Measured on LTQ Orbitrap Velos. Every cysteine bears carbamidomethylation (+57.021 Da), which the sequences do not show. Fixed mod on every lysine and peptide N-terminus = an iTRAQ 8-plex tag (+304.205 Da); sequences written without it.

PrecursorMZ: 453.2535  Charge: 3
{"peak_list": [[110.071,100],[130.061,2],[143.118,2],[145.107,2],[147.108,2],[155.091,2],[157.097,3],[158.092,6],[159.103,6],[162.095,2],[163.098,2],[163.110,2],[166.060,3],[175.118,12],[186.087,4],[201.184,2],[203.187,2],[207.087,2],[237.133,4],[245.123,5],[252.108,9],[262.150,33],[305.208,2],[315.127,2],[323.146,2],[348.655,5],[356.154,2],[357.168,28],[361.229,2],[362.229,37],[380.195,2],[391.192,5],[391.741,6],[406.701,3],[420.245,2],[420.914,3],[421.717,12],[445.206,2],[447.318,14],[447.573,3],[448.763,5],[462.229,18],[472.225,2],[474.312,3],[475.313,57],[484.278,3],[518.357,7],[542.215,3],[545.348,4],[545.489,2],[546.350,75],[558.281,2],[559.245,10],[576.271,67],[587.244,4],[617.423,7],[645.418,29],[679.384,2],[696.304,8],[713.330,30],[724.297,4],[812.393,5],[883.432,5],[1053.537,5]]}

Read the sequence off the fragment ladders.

With m/z 453.2535 and charge 3+, the precursor has a neutral mass of 1356.739 Da.

y ions read from the C-terminal end; the starting point is water plus a proton (19.018):
y1 175.118: +156.100 = R
y2 262.150: +87.032 = S
y3 391.192: +129.042 = E
y4 462.229: +71.037 = A
y5 576.271: +114.042 = N
y6 713.330: +137.059 = H
y7 812.393: +99.063 = V
y8 883.432: +71.039 = A
What remains between the final y ion and the whole peptide (MH+)? 474.31 = tentatively A + V, or G + L/I, after taking off the terminal +304.21, order unknown

b ladder (N-terminus first), start = proton (1.007):
b1 362.229: +361.222 = G with the terminal +304.21
b2 475.313: +113.084 = L/I
b3 546.350: +71.037 = A
b4 645.418: +99.068 = V

GIAVHNAESR, calculated mass 1356.742 Da, is the peptide that was matched. Telling L from I takes more than these masses.

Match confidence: secure, 99%
Fragment matches:
- immonium H, 110.071
- b3, 546.350
- y5, 576.271
- b2, 475.313
- b1, 362.229
- y2, 262.150
- y6, 713.330
- b4, 645.418
- y6^2, 357.168
- y4, 462.229
- a2, 447.318
- y1, 175.118
- y5-17, 559.245
- internal HN, 252.108
- y6-17, 696.304
- a3, 518.357
- a4, 617.423
- y1-17, 158.092
- b5^2, 391.741
- y2-17, 245.123
- y8, 883.432
- b6^2, 448.763
- y7, 812.393
- y3, 391.192
- y6-17^2, 348.655
- internal NA, 186.087
- internal VH, 237.133
- y7^2, 406.701
- b7^2, 484.278
- p-17^3, 447.573
- whole tag, 305.208
- y4-17, 445.206
- internal HNA, 323.146
- internal NAE, 315.127